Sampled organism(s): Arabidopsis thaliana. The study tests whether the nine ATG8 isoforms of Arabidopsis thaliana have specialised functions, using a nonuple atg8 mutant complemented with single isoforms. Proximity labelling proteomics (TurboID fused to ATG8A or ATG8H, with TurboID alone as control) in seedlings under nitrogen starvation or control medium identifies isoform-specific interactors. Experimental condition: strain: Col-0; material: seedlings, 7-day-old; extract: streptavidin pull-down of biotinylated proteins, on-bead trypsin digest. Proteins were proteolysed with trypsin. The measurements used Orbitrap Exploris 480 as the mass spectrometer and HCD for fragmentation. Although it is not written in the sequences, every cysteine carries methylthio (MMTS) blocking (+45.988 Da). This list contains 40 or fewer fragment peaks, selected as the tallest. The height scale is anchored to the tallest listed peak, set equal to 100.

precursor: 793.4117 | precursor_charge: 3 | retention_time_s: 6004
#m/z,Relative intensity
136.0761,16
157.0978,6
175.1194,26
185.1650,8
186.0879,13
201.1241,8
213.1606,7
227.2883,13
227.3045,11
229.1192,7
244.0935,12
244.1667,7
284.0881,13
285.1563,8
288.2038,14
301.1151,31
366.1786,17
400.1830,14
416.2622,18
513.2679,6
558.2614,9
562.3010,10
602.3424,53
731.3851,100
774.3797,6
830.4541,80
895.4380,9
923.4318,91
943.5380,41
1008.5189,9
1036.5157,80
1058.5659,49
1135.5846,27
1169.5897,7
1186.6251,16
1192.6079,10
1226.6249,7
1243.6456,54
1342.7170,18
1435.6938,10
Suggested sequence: VEHPVTEMIVGQDLVEWQIR (almost certain)
Elemental formula: C106H168N28O32S; Intensity explained: 93%; Backbone bonds with an ion: 15 of 19; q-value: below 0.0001; Cleavage: one end was not made by the enzyme
Ions assigned: 731.3851 y5 | 923.4318 b8 | 1036.5157 b9 | 830.4541 y6 | 1243.6456 y10 | 602.3424 y4 | 1058.5659 y8 | 943.5380 y7 | 301.1151 int(GQD) | 1135.5846 b10 | 175.1194 y1 | 416.2622 y3 | 1342.7170 y11 | 366.1786 b3 | 1186.6251 y9 | 400.1830 int(VGQD) | 288.2038 y2 | 186.0879 int(GQ) | 244.0935 int(QD) | 1435.6938 b13 | 1192.6079 b11 | 562.3010 b5 | 895.4380 a8 | 1008.5189 a9 | 558.2614 int(PVTEM) | 285.1563 int(VGQ) | 185.1650 int(IV-28) | 201.1241 a2 | 213.1606 int(IV) | 229.1192 b2 | 1169.5897 y9-17 | 1226.6249 y10-17 | 774.3797 b7-18 | 157.0978 int(VG)